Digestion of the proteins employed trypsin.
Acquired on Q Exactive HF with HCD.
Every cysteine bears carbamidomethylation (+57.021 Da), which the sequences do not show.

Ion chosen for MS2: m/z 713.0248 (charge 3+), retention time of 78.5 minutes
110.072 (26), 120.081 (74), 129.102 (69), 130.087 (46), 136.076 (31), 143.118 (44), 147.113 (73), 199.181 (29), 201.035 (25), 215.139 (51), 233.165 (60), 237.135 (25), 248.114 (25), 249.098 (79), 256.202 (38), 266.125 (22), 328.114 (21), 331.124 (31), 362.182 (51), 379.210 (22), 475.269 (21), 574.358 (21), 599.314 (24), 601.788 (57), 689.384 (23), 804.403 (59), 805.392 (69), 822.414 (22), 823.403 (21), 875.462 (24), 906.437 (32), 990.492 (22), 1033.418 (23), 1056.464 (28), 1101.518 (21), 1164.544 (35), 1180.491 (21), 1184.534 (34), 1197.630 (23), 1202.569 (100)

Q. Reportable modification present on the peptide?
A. No, none to report.

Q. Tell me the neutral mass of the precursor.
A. From (m/z − 1.00728) × 3 we get 2136.053 Da.

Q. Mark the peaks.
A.
- 147.113: y1 +K
- 574.358: y5
- 689.384: y6 +D
- 875.462: y7 +W
- 990.492: y8 +D
- 1202.569: y10 +PD
- 601.788: y10 2+
- 266.125: b2 +QH
- 379.210: b3 +L
- 822.414: b7
- 129.102: y1-H2O
- 130.087: y1-NH3
- 248.114: b2-H2O
- 249.098: b2-NH3
- 362.182: b3-NH3
- 475.269: b4-NH3
- 804.403: b7-H2O
- 805.392: b7-NH3
- 328.114: int. PDD
- 331.124: int. SQD
- 110.072: immonium H

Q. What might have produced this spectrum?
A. QHLLSQDLPDDWDKEAVK
P(correct): 0.99

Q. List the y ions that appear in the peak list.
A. y1, y5, y6, y7, y8 and y10.

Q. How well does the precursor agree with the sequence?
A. Calculation gives m/z 713.0235, hence an error of +1.8 ppm.